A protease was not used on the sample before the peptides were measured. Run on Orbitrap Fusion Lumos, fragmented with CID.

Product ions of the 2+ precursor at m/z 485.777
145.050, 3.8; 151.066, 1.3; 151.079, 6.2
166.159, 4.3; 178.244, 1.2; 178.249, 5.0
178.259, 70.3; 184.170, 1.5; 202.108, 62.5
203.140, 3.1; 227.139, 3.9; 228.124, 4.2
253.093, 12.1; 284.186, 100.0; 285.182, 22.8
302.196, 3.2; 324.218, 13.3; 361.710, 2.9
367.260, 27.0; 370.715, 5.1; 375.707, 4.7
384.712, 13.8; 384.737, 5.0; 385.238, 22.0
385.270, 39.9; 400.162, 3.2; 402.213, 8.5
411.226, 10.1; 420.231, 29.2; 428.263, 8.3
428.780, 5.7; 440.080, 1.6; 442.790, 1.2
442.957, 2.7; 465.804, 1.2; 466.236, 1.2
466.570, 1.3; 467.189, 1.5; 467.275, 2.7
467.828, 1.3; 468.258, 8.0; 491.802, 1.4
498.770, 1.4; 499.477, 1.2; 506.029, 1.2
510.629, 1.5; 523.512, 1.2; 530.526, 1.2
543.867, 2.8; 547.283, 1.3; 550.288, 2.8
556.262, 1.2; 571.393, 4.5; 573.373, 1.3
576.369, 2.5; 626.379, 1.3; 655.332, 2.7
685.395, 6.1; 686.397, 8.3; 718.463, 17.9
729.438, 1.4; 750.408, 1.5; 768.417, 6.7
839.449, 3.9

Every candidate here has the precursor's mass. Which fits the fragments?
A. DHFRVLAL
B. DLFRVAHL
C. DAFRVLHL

Candidate A.

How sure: confident, 99%
Labelled peaks: 203.140: y2 | 253.093: b2 | 375.707: b6-H2O^2 | 384.712: b6^2 | 400.162: b3 | 411.226: b7-H2O^2 | 420.231: b7^2 | 428.263: y7^2 | 556.262: b4 | 571.393: y5 | 655.332: b5 | 718.463: y6 | 750.408: b6-H2O | 768.417: b6 | 839.449: b7